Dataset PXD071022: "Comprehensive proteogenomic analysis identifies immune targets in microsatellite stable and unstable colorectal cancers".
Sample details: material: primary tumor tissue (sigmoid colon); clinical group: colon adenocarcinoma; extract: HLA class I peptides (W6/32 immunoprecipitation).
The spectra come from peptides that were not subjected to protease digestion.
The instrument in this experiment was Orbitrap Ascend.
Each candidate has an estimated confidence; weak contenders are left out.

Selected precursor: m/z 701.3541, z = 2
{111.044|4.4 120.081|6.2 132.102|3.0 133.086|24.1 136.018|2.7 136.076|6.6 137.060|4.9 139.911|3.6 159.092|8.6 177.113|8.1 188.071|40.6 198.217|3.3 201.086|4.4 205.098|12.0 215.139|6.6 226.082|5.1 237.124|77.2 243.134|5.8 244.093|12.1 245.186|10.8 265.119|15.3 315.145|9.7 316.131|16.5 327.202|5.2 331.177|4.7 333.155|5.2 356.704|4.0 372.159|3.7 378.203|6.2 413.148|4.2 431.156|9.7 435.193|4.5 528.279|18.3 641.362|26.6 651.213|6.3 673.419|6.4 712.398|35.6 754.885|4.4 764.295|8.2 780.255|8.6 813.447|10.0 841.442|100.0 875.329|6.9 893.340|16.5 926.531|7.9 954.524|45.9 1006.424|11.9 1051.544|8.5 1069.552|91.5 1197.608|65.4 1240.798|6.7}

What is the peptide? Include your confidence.
1. RELELAELDQW - confident, 99%

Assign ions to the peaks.
mz,ion
159.092,imm. W
201.086,internal AE
205.098,y1+
215.139,internal EL-CO
243.134,internal EL
244.093,internal DQ
315.145,y2-H2O+
316.131,y2-NH3+
333.155,y2+
356.704,b6++
431.156,y3-NH3+
528.279,b4+
641.362,b5+
712.398,b6+
813.447,a7+
841.442,b7+
926.531,a8+
954.524,b8+
1051.544,b9-H2O+
1069.552,b9+
1197.608,b10+

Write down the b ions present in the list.
b4, b5, b6, b7, b8, b9 and b10.

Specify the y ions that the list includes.
y1 and y2.